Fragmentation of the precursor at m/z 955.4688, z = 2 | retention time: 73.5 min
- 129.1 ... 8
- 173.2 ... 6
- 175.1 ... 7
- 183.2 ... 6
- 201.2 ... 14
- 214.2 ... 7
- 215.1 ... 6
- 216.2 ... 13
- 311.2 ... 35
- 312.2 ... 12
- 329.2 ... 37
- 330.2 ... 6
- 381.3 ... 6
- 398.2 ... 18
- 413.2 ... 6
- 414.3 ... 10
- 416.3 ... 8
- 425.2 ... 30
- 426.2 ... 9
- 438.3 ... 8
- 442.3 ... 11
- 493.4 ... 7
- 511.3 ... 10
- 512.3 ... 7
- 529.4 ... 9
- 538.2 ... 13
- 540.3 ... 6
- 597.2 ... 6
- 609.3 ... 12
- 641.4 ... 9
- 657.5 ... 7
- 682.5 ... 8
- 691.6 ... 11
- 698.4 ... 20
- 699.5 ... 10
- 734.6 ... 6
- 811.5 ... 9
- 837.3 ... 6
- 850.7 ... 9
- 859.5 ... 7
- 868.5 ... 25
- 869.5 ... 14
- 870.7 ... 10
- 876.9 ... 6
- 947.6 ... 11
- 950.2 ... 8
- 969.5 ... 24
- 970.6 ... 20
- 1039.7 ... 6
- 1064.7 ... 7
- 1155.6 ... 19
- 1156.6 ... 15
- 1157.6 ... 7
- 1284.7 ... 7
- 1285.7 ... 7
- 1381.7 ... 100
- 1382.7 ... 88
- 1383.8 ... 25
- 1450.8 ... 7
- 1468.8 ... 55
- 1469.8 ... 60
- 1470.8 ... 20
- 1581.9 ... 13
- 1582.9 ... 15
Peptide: LSQISPEWTGLGTDSYR (prob. 99%)
Modified residues: none
Elemental formula: C84H128N22O29
Mass error: +0.7 ppm
From protein: LsmAD domain-containing protein (TGME49_231440, S8F652)
Species: Toxoplasma gondii
Precursor neutral mass: 1908.923 Da
Residues whose order the peaks leave open: L1-S2, S15-Y16
Peaks accounted for: 173.2 a2, 175.1 y1, 183.2 b2-H2O, 201.2 b2, 311.2 b3-H2O, 329.2 b3, 414.3 a4, 425.2 y3, 426.2 y3 M+1, 442.3 b4, 511.3 b5-H2O, 529.4 b5, 540.3 y4, 609.3 b6-NH3, 641.4 y5, 682.5 y12-H2O²⁺, 691.6 y12²⁺, 698.4 y6, 699.5 y6 M+1, 811.5 y7, 868.5 y8, 869.5 y8 M+1, 969.5 y9, 1155.6 y10, 1156.6 y10 M+1, 1284.7 y11, 1381.7 y12, 1382.7 y12 M+1, 1450.8 y13-H2O, 1468.8 y13, 1469.8 y13 M+1, 1581.9 y14, 1582.9 y14 M+1

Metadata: Species: Toxoplasma gondii. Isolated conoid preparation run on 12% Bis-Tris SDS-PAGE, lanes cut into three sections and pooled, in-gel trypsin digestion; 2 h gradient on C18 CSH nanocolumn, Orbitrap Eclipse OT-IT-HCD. Enzymatic digestion was performed using trypsin. For these measurements the instrument was Orbitrap Eclipse. Low-resolution MS/MS; allow 0.5 m/z on fragment masses.